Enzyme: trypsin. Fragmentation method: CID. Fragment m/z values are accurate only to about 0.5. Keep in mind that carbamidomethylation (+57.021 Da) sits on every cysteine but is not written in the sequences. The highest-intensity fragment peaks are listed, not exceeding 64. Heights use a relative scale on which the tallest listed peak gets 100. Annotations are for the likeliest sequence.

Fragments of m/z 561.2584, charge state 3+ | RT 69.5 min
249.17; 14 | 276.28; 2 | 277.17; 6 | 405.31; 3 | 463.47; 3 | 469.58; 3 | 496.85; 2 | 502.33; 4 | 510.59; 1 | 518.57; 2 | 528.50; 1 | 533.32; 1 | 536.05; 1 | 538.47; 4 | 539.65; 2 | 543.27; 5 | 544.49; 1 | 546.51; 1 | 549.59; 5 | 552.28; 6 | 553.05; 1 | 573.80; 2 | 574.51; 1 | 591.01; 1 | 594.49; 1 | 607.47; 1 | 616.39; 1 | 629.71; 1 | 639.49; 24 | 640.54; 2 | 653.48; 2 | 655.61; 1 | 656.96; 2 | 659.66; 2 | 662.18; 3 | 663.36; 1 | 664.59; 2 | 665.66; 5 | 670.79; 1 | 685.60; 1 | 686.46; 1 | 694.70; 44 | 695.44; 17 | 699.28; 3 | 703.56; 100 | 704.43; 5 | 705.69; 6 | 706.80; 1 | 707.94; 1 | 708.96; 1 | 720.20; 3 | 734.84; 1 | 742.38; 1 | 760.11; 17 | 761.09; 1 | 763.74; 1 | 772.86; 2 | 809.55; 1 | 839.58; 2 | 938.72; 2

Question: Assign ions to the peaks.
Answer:
y(4): 502.33
y(8) 2+: 538.47
y(9) 2+: 573.80
y(11) 2+: 703.56
y(12) 2+: 760.11
b(2): 277.17
a(2): 249.17
y(10) 2+ or b(10) 2+: 639.49
y(11)-H2O 2+ or y(11)-NH3 2+: 694.70

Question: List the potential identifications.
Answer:
* YLQMAHEFCPYSK[+8.0142] (99%)

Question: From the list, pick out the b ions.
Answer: b2.